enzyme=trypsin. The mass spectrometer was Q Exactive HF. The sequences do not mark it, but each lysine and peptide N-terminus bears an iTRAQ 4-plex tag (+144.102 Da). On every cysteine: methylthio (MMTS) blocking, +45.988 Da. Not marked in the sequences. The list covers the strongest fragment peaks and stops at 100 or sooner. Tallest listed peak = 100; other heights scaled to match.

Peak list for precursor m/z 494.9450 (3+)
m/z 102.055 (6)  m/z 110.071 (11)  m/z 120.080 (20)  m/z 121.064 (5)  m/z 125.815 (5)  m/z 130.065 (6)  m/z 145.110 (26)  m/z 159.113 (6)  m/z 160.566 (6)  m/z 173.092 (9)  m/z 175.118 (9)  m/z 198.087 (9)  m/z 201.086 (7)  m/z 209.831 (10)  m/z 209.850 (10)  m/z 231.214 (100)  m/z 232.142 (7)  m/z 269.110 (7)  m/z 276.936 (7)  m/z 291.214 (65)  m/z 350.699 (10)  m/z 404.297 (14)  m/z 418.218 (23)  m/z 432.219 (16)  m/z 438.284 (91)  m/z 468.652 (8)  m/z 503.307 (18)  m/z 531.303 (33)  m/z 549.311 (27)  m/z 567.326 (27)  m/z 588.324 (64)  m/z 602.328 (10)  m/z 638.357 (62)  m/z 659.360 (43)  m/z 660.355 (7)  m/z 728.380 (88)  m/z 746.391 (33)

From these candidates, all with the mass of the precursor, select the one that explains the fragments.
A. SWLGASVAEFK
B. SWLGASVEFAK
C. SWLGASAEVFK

A: SWLGASVAEFK.

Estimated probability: 0.99
Ion assignments:
- y_1 +K, 291.214
- y_2 +F, 438.284
- y_3 +E, 567.326
- y_4 +A, 638.357
- b_1 +S, 232.142
- b_2 +W, 418.218
- b_3 +L, 531.303
- b_4 +G, 588.324
- b_5 +A, 659.360
- b_6 +S, 746.391
- y_3-H2O, 549.311
- b_6-H2O, 728.380
- a_3, 503.307
- internal-AE-CO, 173.092
- internal-AE, 201.086
- imm(E), 102.055
- imm(F), 120.080
- tag ion, 145.110